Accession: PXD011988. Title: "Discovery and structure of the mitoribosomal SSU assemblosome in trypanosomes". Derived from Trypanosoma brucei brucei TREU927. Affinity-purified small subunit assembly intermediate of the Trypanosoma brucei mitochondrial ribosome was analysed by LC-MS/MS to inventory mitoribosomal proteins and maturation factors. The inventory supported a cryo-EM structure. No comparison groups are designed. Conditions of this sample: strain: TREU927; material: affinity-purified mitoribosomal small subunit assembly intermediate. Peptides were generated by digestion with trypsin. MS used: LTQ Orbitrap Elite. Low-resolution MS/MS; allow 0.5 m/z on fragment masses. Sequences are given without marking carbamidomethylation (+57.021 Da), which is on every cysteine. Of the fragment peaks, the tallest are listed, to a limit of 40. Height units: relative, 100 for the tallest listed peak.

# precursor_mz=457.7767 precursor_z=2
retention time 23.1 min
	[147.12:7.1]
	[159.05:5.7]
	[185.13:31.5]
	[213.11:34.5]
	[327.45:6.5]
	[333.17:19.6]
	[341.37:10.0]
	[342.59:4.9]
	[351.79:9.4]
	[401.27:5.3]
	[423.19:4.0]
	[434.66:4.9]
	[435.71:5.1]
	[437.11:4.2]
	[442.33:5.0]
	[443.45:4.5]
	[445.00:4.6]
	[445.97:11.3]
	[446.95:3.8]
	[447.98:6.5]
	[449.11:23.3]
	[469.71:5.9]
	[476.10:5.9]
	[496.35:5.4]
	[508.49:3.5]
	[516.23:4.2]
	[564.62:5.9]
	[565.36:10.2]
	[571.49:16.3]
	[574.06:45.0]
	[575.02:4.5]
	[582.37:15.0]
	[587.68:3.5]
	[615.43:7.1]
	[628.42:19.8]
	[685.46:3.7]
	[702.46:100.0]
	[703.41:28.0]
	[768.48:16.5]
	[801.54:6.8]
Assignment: IVQQLWK
ID confidence: almost certain
Other candidates: nothing close
Molecular formula: C44H71N11O10
Calculated mass: 913.5385 Da
Error: +0.3 ppm
Explained intensity: 72%
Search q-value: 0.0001
Protein: Methyltransferase (Tb11.02.2710, Q385R2)
Residues: 539-545
Precursor neutral mass: 913.539 Da
Residues the ladder does not order: Q4-L5
Peak labels: [(147.12, "y_1"), (159.05, "immonium W"), (185.13, "a_2"), (213.11, "b_2"), (333.17, "y_2"), (341.37, "b_3"), (351.79, "y_5²⁺"), (401.27, "y_6²⁺"), (449.11, "precursor-H2O²⁺"), (565.36, "b_5-NH3"), (574.06, "y_4"), (575.02, "y_4 M+1"), (582.37, "b_5"), (685.46, "y_5-NH3"), (702.46, "y_5"), (703.41, "y_5 M+1"), (768.48, "b_6"), (801.54, "y_6")]